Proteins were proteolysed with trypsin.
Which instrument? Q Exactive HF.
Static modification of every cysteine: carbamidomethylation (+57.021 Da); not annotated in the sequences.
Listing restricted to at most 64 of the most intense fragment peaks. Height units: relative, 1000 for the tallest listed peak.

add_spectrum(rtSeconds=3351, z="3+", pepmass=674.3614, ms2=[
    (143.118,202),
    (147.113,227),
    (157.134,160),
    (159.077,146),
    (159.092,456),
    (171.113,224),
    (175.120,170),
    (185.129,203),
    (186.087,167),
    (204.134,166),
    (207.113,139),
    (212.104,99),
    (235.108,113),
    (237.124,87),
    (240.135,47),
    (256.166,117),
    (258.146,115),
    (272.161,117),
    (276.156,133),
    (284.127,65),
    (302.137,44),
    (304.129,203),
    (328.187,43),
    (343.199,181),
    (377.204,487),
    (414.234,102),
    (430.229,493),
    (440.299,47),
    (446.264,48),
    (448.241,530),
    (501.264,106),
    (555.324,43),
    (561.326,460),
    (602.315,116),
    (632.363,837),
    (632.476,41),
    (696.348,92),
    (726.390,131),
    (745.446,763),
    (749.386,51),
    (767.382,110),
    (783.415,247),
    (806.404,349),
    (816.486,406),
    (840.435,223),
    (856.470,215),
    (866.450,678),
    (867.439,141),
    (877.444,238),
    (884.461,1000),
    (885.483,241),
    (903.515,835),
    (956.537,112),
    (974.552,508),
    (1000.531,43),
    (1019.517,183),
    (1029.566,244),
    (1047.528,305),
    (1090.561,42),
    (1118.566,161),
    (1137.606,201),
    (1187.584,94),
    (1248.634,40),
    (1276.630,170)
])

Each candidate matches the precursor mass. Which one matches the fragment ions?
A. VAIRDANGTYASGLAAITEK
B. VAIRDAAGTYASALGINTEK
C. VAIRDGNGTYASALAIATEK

Answer: C
Series b and y, matched ions: 10 for A, 6 for B and 20 for C.

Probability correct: 99%
Identified fragments: y1 147.113, y2 276.156, y3 377.204, y4 448.241, y5 561.326, y6 632.363, y7 745.446, y8 816.486, y9 903.515, y10 974.552, y11 1137.606, b2 171.113, b4 440.299, b5 555.324, b7 726.390, b8 783.415, b9 884.461, b10 1047.528, b11 1118.566, b13 1276.630, y2-H2O 258.146, y4-H2O 430.229, y5-H2O++ 272.161, y10-H2O 956.537, b9-H2O 866.450, b9-NH3 867.439, b12-H2O 1187.584, a2 143.118, a9 856.470, a11 1090.561, a13 1248.634, internal-AI-CO 157.134, internal-GT 159.077, internal-AI 185.129, internal-YA-CO 207.113, internal-YA 235.108, internal-ALA 256.166, internal-ATE-H2O 284.127, internal-ATE 302.137, internal-ASAL 343.199